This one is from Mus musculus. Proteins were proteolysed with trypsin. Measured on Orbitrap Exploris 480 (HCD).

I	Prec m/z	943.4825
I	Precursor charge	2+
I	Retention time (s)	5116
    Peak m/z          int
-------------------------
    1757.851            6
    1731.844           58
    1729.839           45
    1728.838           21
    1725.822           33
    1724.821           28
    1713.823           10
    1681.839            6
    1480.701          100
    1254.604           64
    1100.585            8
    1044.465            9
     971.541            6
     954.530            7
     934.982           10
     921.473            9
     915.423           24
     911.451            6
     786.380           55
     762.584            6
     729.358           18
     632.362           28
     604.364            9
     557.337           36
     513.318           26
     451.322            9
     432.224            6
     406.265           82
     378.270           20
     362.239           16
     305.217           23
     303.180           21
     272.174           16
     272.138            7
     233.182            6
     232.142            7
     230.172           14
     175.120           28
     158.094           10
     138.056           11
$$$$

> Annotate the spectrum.
175.120 y1 +R, 232.142 y2 +G, 303.180 y3 +A, 432.224 y4 +E, 729.358 y7 +PAE, 786.380 y8 +G, 915.423 y9 +E, 1044.465 y10 +E, 1254.604 y12 +PL, 1480.701 y14 +PE, 406.265 b1 +[+304.2071]-T, 632.362 b3 +PE, 971.541 b6 +PLE, 1100.585 b7 +E, 158.094 y1-NH3, 378.270 a1, 604.364 a3, 305.217 tag ion

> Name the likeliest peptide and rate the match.
[+304.2071]-TPEPLEEGPAEEAGR (prob. 0.99)

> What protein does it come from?
F-actin-uncapping protein LRRC16A (Carmil1, Q6EDY6), residues 1130 to 1144.

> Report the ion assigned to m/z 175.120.
m/z 175.120 corresponds to y1, i.e. the last residue (R), charge 1+.

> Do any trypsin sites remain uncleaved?
Zero.

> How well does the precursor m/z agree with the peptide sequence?
The error is +6.1 ppm, given a calculated m/z of 943.4768.